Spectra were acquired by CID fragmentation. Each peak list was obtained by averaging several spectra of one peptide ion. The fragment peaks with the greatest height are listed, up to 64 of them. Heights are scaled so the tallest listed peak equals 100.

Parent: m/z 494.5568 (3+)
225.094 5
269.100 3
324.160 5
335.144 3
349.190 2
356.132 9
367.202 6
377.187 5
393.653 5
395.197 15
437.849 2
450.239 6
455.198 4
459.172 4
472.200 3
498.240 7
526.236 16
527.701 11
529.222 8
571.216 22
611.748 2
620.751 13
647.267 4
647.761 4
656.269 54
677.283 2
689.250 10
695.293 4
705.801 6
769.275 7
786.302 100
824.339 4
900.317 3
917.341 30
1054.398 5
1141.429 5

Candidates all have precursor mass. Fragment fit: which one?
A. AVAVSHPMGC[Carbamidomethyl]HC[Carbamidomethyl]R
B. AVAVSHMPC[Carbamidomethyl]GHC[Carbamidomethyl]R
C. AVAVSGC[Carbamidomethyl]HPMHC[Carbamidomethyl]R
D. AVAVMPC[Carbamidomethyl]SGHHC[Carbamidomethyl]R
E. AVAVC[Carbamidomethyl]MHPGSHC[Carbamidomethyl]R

B, that is, AVAVSHMPC[Carbamidomethyl]GHC[Carbamidomethyl]R. Counting the matched b and y ions gives 12 for A, 15 for B, 9 for C, 7 for D and 7 for E.

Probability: 0.99
Explained peaks: 225.094 = SH internal | 269.100 = HM internal | 324.160 = VSH internal | 335.144 = y2 | 356.132 = SHM internal | 393.653 = y6^2+ | 395.197 = AVSH internal | 437.849 = y11^3+ | 455.198 = VSHM internal | 459.172 = y7^2+ | 472.200 = y3 | 527.701 = y8^2+ | 529.222 = y4 | 571.216 = y9^2+ | 611.748 = y10-H2O^2+ | 620.751 = y10^2+ | 647.267 = y11-H2O^2+ | 647.761 = y11-NH3^2+ | 656.269 = y11^2+ | 689.250 = y5 | 705.801 = y12^2+ | 769.275 = y6-NH3 | 786.302 = y6 | 900.317 = y7-NH3 | 917.341 = y7 | 1054.398 = y8 | 1141.429 = y9